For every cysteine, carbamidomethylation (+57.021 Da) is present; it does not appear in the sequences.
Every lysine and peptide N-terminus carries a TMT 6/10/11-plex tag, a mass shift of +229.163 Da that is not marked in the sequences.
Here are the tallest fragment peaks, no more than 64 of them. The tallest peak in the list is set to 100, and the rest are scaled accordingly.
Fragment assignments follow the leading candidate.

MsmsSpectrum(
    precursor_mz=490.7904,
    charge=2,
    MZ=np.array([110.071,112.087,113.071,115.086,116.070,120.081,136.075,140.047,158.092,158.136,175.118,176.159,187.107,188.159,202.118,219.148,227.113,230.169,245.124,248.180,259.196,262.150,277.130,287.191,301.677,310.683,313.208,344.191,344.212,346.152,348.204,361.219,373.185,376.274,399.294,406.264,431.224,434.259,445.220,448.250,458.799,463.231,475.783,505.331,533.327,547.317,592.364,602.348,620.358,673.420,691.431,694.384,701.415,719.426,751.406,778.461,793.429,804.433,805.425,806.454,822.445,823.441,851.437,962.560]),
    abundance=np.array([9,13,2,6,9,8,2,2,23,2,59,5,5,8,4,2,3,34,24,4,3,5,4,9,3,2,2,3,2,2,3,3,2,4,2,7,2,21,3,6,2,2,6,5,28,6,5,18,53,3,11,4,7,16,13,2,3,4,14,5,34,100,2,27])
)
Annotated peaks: y1 at 175.118, y2 at 262.150, y3 at 361.219, y4 at 448.250, y5 at 547.317, y6 at 694.384, b1 at 287.191, b2 at 434.259, b3 at 533.327, b4 at 620.358, b5 at 719.426, b6 at 806.454, y1-NH3 at 158.092, y2-NH3 at 245.124, y3-NH3 at 344.191, y4-NH3 at 431.224, b4-H2O at 602.348, b5-H2O at 701.415, a1 at 259.196, a2 at 406.264, a3 at 505.331, a4 at 592.364, a5 at 691.431, a6 at 778.461, internal VS at 187.107, Imm-R-NH3 at 112.087, Imm-F at 120.081, intact tag at 230.169
What it could be:
* GFVSVSR, high, 99%
Elemental formula: C41[13C]4H74N11[15N]O12; Theoretical neutral mass: 979.5654 Da; Mass error: +0.9 ppm; Explained intensity: 57%; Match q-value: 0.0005; Organism: Nematostella vectensis; Stretches of unproven order: none

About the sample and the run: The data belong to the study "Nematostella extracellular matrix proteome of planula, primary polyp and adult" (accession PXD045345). The sample is from Nematostella vectensis. Conditions of this sample: material: decellularized mesoglea (extracellular matrix). Proteins were digested with trypsin. Measurements were performed with Q Exactive as the instrument.